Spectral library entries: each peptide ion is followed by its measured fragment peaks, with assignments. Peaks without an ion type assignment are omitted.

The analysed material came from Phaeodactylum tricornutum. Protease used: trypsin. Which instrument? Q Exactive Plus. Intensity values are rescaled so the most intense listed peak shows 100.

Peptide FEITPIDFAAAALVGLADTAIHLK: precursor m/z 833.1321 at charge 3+
1463.841 (rel. int. 14) "y(15)";
1392.818 (rel. int. 13) "y(14)";
1321.780 (rel. int. 19) "y(13)";
1250.745 (rel. int. 17) "y(12)";
1137.661 (rel. int. 33) "y(11)";
1038.592 (rel. int. 62) "y(10)";
981.571 (rel. int. 14) "y(9)";
868.483 (rel. int. 28) "y(8)";
797.448 (rel. int. 21) "y(7)";
682.426 (rel. int. 14) "y(6)";
491.245 (rel. int. 14) "b(4)";
473.243 (rel. int. 13) "b(4)-H2O";
397.253 (rel. int. 29) "y(3)";
390.201 (rel. int. 13) "b(3)";
277.117 (rel. int. 100) "b(2)";
249.122 (rel. int. 64) "a(2)"
How sure: firm

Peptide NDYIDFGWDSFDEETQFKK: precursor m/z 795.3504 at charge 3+
1616.724 (rel. int. 16) "y(13)";
1559.694 (rel. int. 10) "y(12)";
1373.619 (rel. int. 60) "y(11)";
1355.613 (rel. int. 10) "y(11)-H2O";
1258.593 (rel. int. 48) "y(10)";
1171.561 (rel. int. 27) "y(9)";
1024.494 (rel. int. 38) "y(8)";
939.910 (rel. int. 11) "y(15)(2+)";
909.464 (rel. int. 25) "y(7)";
891.460 (rel. int. 7) "y(7)-H2O";
882.398 (rel. int. 11) "y(14)(2+)";
808.865 (rel. int. 14) "y(13)(2+)";
687.315 (rel. int. 7) "y(11)(2+)";
651.382 (rel. int. 26) "y(5)";
629.800 (rel. int. 8) "y(10)(2+)";
550.333 (rel. int. 11) "y(4)";
506.202 (rel. int. 18) "internal DFGW";
422.275 (rel. int. 20) "y(3)";
393.139 (rel. int. 93) "b(3)";
392.182 (rel. int. 20) "internal DYI";
376.112 (rel. int. 17) "b(3)-NH3";
375.129 (rel. int. 10) "b(3)-H2O";
359.133 (rel. int. 14) "internal GWD";
320.123 (rel. int. 19) "internal DFG";
302.113 (rel. int. 10) "internal WD";
279.096 (rel. int. 9) "internal DY";
277.152 (rel. int. 7) "internal YI";
276.170 (rel. int. 15) "internal FK";
275.207 (rel. int. 19) "y(2)";
263.102 (rel. int. 19) "internal DF";
251.102 (rel. int. 15) "internal DY-CO";
249.159 (rel. int. 29) "internal YI-CO";
244.108 (rel. int. 24) "internal GW";
235.107 (rel. int. 35) "internal SF";
230.114 (rel. int. 8) "internal TQ";
230.077 (rel. int. 100) "b(2)";
229.117 (rel. int. 13) "internal ID";
216.113 (rel. int. 16) "internal GW-CO";
213.050 (rel. int. 9) "b(2)-NH3";
212.066 (rel. int. 11) "b(2)-H2O";
207.112 (rel. int. 7) "internal SF-CO";
202.082 (rel. int. 46) "a(2)";
201.123 (rel. int. 6) "internal ID-CO"
How sure: firm